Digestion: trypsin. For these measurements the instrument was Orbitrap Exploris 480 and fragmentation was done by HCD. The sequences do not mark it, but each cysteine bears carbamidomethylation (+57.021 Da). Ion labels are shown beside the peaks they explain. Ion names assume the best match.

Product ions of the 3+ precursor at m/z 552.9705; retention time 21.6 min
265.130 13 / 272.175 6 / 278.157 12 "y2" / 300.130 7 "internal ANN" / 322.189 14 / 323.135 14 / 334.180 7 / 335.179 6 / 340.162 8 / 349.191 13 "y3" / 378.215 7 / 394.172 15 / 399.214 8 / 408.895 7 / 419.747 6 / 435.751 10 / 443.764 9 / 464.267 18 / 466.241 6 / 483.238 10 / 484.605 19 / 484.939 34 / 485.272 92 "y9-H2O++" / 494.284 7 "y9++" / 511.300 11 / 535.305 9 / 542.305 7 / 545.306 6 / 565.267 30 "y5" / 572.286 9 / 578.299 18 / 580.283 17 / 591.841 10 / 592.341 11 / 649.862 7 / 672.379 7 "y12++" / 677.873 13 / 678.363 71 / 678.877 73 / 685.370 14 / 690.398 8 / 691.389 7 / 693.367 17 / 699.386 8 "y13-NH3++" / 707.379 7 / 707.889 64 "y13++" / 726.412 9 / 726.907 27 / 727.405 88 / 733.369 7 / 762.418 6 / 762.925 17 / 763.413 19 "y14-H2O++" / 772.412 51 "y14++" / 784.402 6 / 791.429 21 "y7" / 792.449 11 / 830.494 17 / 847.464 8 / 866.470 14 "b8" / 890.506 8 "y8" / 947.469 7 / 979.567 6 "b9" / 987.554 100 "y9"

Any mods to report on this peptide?
No.

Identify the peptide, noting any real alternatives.
IEANNKPVILTDAMK [99%]